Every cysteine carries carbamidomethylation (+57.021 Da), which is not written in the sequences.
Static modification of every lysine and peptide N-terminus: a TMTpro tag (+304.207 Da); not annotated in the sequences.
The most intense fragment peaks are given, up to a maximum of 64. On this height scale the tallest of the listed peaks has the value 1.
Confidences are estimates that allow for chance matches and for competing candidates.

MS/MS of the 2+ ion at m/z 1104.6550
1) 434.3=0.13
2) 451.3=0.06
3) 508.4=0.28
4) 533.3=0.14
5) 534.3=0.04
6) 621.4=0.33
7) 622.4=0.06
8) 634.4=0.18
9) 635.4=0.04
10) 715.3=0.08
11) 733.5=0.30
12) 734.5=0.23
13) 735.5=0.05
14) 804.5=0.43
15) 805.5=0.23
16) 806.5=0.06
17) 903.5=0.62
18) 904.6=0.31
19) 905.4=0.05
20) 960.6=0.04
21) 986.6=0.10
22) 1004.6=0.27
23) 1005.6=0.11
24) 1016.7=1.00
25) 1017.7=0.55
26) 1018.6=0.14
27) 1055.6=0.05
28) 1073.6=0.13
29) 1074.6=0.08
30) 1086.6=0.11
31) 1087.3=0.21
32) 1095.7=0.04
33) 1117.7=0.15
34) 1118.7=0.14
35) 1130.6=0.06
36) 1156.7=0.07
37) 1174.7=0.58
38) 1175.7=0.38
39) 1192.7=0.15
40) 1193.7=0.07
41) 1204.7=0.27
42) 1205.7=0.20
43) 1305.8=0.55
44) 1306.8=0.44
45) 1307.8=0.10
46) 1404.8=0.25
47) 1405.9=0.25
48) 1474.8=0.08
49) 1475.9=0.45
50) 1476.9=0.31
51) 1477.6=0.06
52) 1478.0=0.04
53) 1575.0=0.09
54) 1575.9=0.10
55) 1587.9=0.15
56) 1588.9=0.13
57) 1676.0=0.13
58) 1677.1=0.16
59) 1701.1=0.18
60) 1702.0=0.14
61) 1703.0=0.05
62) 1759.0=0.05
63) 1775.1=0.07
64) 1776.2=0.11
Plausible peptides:
1) EVTVAVTSTPNAILGK - almost certain
Modified residues: only the fixed ones
Formula: C86[13C]14H172N20[15N]4O30
Precursor error: -3.1 ppm
Cleavages seen: 13 of 15
Protein: Protein-glutamine gamma-glutamyltransferase 4 (TGM4, A0A5F8AHV0)
Organism: Macaca mulatta
Observed mass: 2207.295 Da
Order not shown by the fragments: P10-A12
Identified fragments:
- 434.3: b1
- 451.3: y1
- 508.4: y2
- 533.3: b2
- 534.3: b2 isotope
- 621.4: y3
- 622.4: y3 isotope
- 634.4: b3
- 635.4: b3 isotope
- 715.3: b4-H2O
- 733.5: b4
- 734.5: y4
- 735.5: y4 isotope
- 804.5: b5
- 903.5: b6
- 904.6: b6 isotope
- 986.6: b7-H2O
- 1004.6: b7
- 1005.6: b7 isotope
- 1016.7: y7
- 1017.7: y7 isotope
- 1073.6: b8-H2O
- 1074.6: b8-H2O isotope
- 1095.7: parent-H2O 2+
- 1117.7: y8
- 1174.7: b9-H2O
- 1175.7: b9-H2O isotope
- 1192.7: b9
- 1193.7: b9 isotope
- 1204.7: y9
- 1205.7: y9 isotope
- 1305.8: y10
- 1306.8: y10 isotope
- 1404.8: y11
- 1405.9: y11 isotope
- 1474.8: b12
- 1475.9: y12
- 1476.9: y12 isotope
- 1575.0: y13
- 1575.9: y13 isotope
- 1587.9: b13
- 1588.9: b13 isotope
- 1676.0: y14
- 1677.1: y14 isotope
- 1701.1: b14
- 1702.0: b14 isotope
- 1775.1: y15

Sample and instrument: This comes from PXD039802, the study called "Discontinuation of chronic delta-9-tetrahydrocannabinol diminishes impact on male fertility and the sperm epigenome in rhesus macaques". Sample origin: Macaca mulatta. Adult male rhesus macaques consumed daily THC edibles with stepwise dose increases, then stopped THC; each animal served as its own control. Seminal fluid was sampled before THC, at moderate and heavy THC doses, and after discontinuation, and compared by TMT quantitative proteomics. Sample details: run type: fraction series; material: seminal fluid; mixed conditions: pre-THC, moderate THC, heavy THC and post-discontinuation samples plus pooled reference. Digest: trypsin. The measurements were made on Orbitrap Fusion. Fragment tolerance: 0.5 m/z.